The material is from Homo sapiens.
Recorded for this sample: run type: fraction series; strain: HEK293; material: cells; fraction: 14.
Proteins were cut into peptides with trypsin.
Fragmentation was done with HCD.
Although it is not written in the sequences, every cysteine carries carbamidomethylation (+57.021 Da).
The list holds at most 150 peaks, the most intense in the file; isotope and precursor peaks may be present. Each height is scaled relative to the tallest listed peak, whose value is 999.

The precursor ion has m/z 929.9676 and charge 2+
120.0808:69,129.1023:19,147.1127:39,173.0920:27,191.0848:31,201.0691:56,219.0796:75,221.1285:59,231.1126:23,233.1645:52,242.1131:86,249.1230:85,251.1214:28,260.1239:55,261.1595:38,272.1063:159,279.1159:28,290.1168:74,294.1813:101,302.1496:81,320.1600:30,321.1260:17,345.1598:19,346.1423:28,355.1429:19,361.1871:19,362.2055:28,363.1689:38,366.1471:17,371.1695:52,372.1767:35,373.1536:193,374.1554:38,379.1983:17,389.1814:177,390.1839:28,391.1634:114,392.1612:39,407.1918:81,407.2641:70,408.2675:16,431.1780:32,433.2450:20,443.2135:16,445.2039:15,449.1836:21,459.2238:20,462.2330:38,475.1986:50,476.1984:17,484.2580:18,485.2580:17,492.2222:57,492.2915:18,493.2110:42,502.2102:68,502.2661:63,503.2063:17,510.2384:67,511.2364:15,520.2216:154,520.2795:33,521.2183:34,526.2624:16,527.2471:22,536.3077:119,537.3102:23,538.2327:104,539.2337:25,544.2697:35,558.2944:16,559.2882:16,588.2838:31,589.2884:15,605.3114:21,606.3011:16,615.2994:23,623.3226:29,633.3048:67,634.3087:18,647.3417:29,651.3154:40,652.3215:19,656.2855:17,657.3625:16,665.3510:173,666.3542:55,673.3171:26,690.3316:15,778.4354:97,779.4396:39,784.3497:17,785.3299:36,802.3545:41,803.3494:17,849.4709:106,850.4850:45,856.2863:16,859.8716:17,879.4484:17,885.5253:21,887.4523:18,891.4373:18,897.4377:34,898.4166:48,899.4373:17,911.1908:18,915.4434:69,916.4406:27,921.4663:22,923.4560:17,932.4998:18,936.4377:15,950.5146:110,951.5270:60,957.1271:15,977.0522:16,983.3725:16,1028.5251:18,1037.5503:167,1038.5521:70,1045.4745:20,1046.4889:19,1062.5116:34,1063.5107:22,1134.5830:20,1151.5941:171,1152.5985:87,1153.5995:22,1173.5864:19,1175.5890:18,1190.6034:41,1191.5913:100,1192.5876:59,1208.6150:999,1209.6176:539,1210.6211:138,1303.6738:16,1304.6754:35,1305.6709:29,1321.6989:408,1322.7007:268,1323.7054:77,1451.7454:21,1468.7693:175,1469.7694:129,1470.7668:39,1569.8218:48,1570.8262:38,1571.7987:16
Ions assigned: 147.1127 y(1); 294.1813 y(2); 407.2641 y(3); 536.3077 y(4); 665.3510 y(5); 778.4354 y(6); 849.4709 y(7); 950.5146 y(8); 1037.5503 y(9); 1151.5941 y(10); 1208.6150 y(11); 1321.6989 y(12); 1468.7693 y(13); 1569.8218 y(14); 219.0796 b(2); 290.1168 b(3); 391.1634 b(4); 538.2327 b(5); 651.3154 b(6); 129.1023 y(1)-18; 647.3417 y(5)-18; 932.4998 y(8)-18; 1190.6034 y(11)-18; 1191.5913 y(11)-17; 1304.6754 y(12)-17; 1451.7454 y(13)-17; 201.0691 b(2)-18; 272.1063 b(3)-18; 373.1536 b(4)-18; 520.2216 b(5)-18; 633.3048 b(6)-18; 690.3316 b(7)-18; 191.0848 a(2); 363.1689 a(4); 510.2384 a(5); 623.3226 a(6); 173.0920 internal-AT; 221.1285 internal-TF-28; 231.1126 internal-TF-18; 233.1645 internal-FI-28; 242.1131 internal-SAT-18; 249.1230 internal-TF; 260.1239 internal-SAT; 261.1595 internal-FI; 302.1496 internal-ATF-18; 320.1600 internal-ATF; 362.2055 internal-TFI; 372.1767 internal-IQ(+0.98)E; 407.1918 internal-SATF; 433.2450 internal-ATFI; 443.2135 internal-AIQ(+0.98)E; 485.2580 internal-IQ(+0.98)EL; 120.0808 Imm-F; 374.1554 b(4)-18+i; 408.2675 y(3)+i; 537.3102 y(4)+i; 539.2337 b(5)+i; 634.3087 b(6)-18+i; 652.3215 b(6)+i; 666.3542 y(5)+i; 779.4396 y(6)+i; 1038.5521 y(9)+i; 1152.5985 y(10)+i; 1153.5995 y(10)+2i; 1192.5876 y(11)-17+i; 1209.6176 y(11)+i; 1210.6211 y(11)+2i; 1305.6709 y(12)-17+i; 1322.7007 y(12)+i; 1323.7054 y(12)+2i; 1469.7694 y(13)+i; 1470.7668 y(13)+2i; 1570.8262 y(14)+i
Interpretation: MSATFIGNSTAIQ(+0.98)ELFK (0.99)
PTMs: deamidation on Q13
Chemical formula: C83H131N19O27S
Theoretical neutral mass: 1857.9183 Da
Error: +1.3 ppm
Intensity explained: 76%
Measured neutral mass: 1857.921 Da
Order not fixed by the main ion series: M1-S2